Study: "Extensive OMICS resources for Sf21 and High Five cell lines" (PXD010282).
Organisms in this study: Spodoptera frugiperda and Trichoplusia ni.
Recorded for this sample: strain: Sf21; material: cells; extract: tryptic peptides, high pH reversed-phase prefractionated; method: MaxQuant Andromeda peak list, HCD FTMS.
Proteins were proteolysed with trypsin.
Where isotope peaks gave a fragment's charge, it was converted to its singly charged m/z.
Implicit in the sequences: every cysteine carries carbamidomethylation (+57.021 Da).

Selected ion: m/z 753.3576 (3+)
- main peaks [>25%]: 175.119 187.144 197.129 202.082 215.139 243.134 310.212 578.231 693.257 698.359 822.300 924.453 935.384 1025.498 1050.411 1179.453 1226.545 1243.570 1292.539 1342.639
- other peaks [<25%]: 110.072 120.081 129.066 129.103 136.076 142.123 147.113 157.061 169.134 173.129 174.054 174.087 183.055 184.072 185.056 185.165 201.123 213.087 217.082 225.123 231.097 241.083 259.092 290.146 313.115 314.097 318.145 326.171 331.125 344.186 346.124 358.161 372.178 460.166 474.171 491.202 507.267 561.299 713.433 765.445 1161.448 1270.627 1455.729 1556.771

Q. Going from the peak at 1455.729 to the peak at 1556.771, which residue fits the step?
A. The interval measures 101.042 and matches threonine (T), residue mass 101.048.

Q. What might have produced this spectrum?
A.
#1 NSEELETLVW[+31.9898]TPEHGLTDR: very likely

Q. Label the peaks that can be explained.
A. 110.07: Imm-H, 174.09: a2, 175.12: y1, 184.07: b2-H2O, 185.06: b2-NH3, 202.08: b2, 290.15: y2, 313.12: b3-H2O, 314.10: b3-NH3, 331.13: b3, 346.12: int. SEE, 372.18: int. EEL, 460.17: b4, 561.30: y5, 698.36: y6, 924.45: y8, 1025.50: y9, 1226.55: y10-NH3, 1243.57: y10, 1342.64: y11, 1455.73: y12, 1556.77: y13

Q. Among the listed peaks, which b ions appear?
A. b2, b3 and b4.

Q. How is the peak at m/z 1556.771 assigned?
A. m/z 1556.771 is assigned as y13, that is, the last 13 residues (TLVWTPEHGLTDR), charge 1+.